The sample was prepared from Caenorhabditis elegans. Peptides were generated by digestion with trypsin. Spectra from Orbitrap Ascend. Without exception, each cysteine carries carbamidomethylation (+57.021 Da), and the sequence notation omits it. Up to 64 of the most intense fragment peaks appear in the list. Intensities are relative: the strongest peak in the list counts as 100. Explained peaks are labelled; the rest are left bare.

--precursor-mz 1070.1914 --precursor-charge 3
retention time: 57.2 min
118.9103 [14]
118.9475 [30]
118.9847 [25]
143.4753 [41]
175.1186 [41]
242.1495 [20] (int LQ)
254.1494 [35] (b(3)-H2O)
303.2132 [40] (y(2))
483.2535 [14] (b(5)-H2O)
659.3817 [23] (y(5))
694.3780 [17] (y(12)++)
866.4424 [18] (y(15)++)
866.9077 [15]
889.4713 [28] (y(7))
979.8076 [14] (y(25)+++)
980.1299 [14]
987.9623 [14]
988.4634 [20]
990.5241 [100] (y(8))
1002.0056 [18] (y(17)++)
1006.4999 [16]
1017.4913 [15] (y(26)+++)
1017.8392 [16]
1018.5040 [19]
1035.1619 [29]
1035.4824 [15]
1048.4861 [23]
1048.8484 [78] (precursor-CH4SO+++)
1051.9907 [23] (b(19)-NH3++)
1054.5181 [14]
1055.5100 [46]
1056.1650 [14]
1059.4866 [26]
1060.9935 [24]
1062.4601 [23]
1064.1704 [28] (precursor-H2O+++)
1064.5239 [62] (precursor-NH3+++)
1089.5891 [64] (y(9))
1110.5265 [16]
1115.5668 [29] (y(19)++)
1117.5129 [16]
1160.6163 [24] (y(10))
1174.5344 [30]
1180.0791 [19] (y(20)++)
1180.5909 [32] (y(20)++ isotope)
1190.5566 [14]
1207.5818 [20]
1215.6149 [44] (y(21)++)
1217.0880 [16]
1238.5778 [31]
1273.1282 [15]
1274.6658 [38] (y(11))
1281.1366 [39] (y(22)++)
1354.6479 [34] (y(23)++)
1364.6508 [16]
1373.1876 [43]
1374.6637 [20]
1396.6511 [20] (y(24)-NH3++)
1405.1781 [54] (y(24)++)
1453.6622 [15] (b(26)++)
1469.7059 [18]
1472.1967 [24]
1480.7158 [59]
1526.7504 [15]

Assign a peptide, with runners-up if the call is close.
GTLQTM[+15.9949]MAENIRDNTELNAVTTELQDRK
Conf.: strong, 90%
Other possibilities: GTLQTMM[+15.9949]AENIRDNTELNAVTTELQDRK, very weak, 5%
The site of the modification is ambiguous.